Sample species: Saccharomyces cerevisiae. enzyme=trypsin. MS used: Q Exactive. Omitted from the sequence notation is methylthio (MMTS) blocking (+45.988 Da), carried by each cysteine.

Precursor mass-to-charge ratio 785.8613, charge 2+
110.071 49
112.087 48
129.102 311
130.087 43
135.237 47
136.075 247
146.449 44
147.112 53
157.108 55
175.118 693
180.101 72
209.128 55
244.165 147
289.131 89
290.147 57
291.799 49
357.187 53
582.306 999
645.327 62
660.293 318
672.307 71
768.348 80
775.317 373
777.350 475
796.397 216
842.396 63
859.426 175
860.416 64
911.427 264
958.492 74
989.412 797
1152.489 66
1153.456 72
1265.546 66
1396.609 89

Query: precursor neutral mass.
1569.708 Da, the result of (m/z minus 1.00728) times 2.

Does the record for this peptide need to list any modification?
No reportable modification.

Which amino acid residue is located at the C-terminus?
Arginine, symbol R.

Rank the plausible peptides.
RAESTDDVDYIMR (0.99)

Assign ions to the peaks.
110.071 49 unknown
112.087 48 imm R-NH3
129.102 311 unknown
130.087 43 unknown
135.237 47 unknown
136.075 247 imm Y
146.449 44 unknown
147.112 53 unknown
157.108 55 y1-H2O+
175.118 693 y1+
180.101 72 unknown
209.128 55 unknown
244.165 147 unknown
289.131 89 y2-NH3+
290.147 57 unknown
291.799 49 unknown
357.187 53 b3+
582.306 999 y4+
645.327 62 unknown
660.293 318 b6+
672.307 71 unknown
768.348 80 unknown
775.317 373 b7+
777.350 475 precursor-NH3++
796.397 216 y6+
842.396 63 unknown
859.426 175 unknown
860.416 64 unknown
911.427 264 y7+
958.492 74 unknown
989.412 797 b9+
1152.489 66 b10+
1153.456 72 unknown
1265.546 66 unknown
1396.609 89 b12+